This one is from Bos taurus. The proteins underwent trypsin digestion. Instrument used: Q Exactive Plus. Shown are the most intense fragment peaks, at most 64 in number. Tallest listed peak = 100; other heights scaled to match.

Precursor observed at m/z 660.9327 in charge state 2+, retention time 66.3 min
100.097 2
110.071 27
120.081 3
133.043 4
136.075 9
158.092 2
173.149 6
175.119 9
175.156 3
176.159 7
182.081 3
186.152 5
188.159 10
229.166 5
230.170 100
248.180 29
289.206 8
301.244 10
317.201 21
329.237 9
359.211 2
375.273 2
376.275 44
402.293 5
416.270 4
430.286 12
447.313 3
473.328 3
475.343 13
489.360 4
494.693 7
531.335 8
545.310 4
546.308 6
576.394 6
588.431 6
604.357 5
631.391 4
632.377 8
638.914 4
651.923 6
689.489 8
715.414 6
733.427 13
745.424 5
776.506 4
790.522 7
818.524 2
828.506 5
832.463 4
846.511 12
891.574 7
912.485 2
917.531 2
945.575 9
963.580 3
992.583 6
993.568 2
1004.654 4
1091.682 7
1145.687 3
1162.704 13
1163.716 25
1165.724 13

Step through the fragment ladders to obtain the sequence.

Charge 2+ and m/z 660.9327 put the neutral mass of the precursor at 1319.851 Da.

From the C-terminus, the y series, with water plus one proton (19.018) as its origin:
y1 376.275: +357.257 = K(+229.16)
y2 475.343: +99.068 = V
y3 588.431: +113.088 = L/I
y5 790.522: +202.091 = a gap that may be A + M, or T + T (this step gives no order)
y6 891.574: +101.052 = T
y7 1004.654: +113.080 = L/I
Difference between MH+ and the last y ion: 316.20 = S with the terminal +229.16

We read the b series from the N-terminus, starting from a proton (1.007):
b1 317.201: +316.194 = S with the terminal +229.16
b2 430.286: +113.085 = L/I
b3 531.335: +101.049 = T
b4 632.377: +101.042 = T
b5 733.427: +101.050 = T
b6 846.511: +113.084 = L/I
b7 945.575: +99.064 = V
Taking water and the last b ion from MH+ leaves 357.27 = K(+229.16)

The spectrum is assigned to [TMT6plex]-SLTTTLVK[TMT6plex], calculated mass 1319.843 Da. Caveat: nothing in these steps tells L from I.

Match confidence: fairly high
What each peak is:
cleaved tag: 230.170
a1+: 289.206
b1+: 317.201
y1+: 376.275
a2+: 402.293
b2+: 430.286
y2+: 475.343
b3+: 531.335
y3+: 588.431
b4+: 632.377
precursor-H2O++: 651.923
b5-H2O+: 715.414
b5+: 733.427
y5+: 790.522
b6-H2O+: 828.506
b6+: 846.511
y6+: 891.574
b7+: 945.575
y7+: 1004.654